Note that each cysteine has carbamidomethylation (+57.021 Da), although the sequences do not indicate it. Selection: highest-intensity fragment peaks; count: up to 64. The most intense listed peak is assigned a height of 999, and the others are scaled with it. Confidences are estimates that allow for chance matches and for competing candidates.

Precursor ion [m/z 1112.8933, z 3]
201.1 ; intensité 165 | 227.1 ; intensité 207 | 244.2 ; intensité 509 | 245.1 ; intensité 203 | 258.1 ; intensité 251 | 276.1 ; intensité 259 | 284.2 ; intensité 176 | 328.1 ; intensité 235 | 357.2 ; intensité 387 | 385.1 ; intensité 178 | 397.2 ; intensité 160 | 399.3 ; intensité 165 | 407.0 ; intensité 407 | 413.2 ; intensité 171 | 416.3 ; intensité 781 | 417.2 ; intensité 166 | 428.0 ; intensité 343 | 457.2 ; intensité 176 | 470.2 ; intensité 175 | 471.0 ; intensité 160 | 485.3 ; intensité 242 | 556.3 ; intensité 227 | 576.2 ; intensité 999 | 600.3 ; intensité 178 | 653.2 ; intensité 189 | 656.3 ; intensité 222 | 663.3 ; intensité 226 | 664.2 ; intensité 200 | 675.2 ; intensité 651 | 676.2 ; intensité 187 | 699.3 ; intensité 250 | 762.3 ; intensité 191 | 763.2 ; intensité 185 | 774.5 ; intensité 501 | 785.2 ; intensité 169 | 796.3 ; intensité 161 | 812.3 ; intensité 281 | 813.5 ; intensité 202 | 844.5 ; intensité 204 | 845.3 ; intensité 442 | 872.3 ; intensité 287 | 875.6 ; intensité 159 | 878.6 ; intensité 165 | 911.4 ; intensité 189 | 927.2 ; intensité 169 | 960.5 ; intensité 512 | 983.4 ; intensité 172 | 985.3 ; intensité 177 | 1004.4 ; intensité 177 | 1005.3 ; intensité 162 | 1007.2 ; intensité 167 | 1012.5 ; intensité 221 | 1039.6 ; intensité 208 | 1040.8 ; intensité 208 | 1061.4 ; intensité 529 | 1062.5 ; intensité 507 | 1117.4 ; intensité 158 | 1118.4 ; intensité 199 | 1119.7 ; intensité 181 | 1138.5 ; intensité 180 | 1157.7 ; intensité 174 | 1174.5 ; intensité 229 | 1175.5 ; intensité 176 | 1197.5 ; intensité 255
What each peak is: y4 416.3, y5 +C 576.2, y6 +V 675.2, y7 +V 774.5, y8 +A 845.3, y9 +D 960.5, y10 +T 1061.4, y11 +I 1174.5, y19²⁺ 1004.4, b2 +TV 201.1, b9 1039.6, b15²⁺ 844.5, b21²⁺ 1138.5, y4+i 417.2, y6+i 676.2, y11+i 1175.5
Candidates, best first:
  TVNPITHYIGSFIDEFALSGITDAVVCPGSR - 0.90
Molecular formula: C149H230N38O47S | Bonds covered: 12 of 30 | Source protein: 2-succinyl-5-enolpyruvyl-6-hydroxy-3-cyclohexene-1-carboxylate synthase (menD, P23970) | Organism: Bacillus subtilis | Neutral mass: 3335.658 Da | Order not shown by the fragments: T1-V2, N3-I9, G10-F12, I13-E15, F16-G20, P28-R31

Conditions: Source organism: Bacillus subtilis subsp. subtilis NCIB 3610 = ATCC 6051 = DSM 10. Time-resolved study of metabolic remodeling during pellicle biofilm development in Bacillus subtilis, combining metabolomics, transcriptomics and proteomics. Biofilm cells were sampled at time points from 8 to 32 hours of growth; these runs are proteomic analyses of late biofilm time points. Proteolysis: trypsin. Method used for fragmentation: HCD. Fragments were measured at unit resolution, so match them within 0.5 m/z.